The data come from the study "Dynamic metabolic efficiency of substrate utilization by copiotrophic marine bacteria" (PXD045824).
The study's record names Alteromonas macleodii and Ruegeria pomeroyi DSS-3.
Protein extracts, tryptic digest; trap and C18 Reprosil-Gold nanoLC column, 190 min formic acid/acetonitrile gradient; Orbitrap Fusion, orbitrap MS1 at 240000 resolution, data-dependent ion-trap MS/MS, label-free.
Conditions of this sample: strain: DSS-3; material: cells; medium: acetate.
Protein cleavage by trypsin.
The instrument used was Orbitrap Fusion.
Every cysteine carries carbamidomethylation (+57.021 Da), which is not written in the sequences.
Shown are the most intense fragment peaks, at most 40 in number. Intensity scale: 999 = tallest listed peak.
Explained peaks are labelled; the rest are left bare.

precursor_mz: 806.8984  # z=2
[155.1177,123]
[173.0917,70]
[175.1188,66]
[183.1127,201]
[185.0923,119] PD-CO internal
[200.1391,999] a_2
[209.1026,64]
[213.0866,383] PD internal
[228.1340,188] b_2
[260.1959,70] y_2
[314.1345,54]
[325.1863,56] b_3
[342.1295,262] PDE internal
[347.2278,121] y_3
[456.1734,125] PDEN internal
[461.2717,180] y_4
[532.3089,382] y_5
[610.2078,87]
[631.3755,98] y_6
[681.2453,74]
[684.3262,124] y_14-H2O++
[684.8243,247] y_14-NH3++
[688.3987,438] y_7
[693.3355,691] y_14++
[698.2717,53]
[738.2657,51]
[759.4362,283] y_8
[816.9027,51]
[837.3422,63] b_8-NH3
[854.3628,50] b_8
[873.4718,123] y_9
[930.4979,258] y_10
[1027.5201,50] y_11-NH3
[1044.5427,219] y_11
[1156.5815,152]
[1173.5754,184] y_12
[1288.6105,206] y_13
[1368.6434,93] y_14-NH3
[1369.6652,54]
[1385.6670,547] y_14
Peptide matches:
  NLPDENGNAGVANSLK (confidence 99%)
Formula: C66H109N21O26
Error: -1.9 ppm
Explained intensity: 86%
Cleavages seen: 13 of 15
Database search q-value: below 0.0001
Organism: Ruegeria pomeroyi
Order not fixed by the main ion series: N1-L2, L15-K16